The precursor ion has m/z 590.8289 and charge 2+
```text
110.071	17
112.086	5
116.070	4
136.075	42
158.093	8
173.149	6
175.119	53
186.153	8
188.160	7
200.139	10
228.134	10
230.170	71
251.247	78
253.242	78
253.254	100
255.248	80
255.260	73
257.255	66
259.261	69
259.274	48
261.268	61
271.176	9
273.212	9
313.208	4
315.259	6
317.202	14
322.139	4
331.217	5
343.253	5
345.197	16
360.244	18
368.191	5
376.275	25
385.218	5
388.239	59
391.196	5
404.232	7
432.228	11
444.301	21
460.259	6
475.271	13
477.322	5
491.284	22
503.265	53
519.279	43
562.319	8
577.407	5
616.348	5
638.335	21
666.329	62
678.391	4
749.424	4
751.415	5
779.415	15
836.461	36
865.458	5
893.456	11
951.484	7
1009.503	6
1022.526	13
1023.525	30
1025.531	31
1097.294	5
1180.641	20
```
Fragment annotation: {"y1": 175.119, "y5": 678.391, "y6": 749.424, "y7": 836.461, "b1": 345.197, "b2": 432.228, "b3": 503.265, "b4": 666.329, "b5": 779.415, "b6": 893.456, "y1-NH3": 158.093, "y2-NH3": 271.176, "y3-NH3": 385.218, "a1": 317.202, "a2": 404.232, "a3": 475.271, "a4": 638.335, "a5": 751.415, "a6": 865.458, "int(SAY)": 322.139, "int(YLN)": 391.196, "immonium R-NH3": 112.086, "immonium Y": 136.075, "whole tag": 230.170}
Putative peptide: (+229.16)-DSAYLNLR (99%)
Modifications: a TMT 6/10/11-plex tag on the N-terminus
Chemical formula: C49[13C]4H86N13[15N]O16
Theoretical neutral mass: 1179.6451 Da
Mass error: -1.5 ppm
Bonds covered: 7 of 7
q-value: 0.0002
Source protein: Vesicle-trafficking protein SEC22b (MGAL_10B072626, A0A8B6CZA2)
Position in protein: 185-192
Species: Mytilus galloprovincialis
Residues the ladder does not order: none

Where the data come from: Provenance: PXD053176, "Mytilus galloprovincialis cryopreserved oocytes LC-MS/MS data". The biological source of the sample is Mytilus galloprovincialis. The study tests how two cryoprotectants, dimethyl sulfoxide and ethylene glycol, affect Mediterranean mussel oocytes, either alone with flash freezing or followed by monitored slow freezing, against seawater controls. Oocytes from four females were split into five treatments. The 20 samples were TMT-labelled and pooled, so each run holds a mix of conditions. Sample details: material: oocytes; multiplexed conditions: seawater control, DMSO 1.5 M, ethylene glycol 1.5 M, each cryoprotectant with flash freezing or monitored slow freezing; fraction: 3. Digested with trypsin. Instrument for these spectra: LTQ Orbitrap Elite.